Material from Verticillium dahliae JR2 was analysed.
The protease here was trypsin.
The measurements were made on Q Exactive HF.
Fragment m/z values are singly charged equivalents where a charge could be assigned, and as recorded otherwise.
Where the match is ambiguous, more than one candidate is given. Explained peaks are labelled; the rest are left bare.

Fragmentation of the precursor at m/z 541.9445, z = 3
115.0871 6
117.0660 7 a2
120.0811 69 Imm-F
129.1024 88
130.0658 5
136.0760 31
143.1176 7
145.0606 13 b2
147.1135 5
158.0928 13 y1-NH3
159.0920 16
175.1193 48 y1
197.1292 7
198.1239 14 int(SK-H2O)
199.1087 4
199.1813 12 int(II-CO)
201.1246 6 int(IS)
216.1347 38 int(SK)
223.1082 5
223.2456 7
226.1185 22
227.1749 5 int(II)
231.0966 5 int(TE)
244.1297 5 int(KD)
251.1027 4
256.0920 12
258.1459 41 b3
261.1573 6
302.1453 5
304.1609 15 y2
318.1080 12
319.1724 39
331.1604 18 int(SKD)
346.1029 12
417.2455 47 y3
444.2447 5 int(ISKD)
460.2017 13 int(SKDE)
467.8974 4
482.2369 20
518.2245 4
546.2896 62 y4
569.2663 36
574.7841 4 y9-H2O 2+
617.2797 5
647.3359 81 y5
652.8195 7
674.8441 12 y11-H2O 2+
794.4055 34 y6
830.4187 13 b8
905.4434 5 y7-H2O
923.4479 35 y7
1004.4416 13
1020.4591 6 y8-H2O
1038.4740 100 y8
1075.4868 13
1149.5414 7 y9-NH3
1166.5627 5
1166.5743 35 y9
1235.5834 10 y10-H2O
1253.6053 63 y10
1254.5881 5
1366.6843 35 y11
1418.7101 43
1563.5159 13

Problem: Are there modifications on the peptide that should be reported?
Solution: No.

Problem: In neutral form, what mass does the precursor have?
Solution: Computed: 1622.812 Da. Method: (m/z − 1.00728) × 3.

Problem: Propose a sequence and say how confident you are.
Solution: {"SGIISKDEFTEIER": "99%"}

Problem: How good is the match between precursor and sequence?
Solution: With a calculated m/z of 541.9457, the error comes to -2.1 ppm.

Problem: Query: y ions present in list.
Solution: y1, y2, y3, y4, y5, y6, y7, y8, y9, y10 and y11.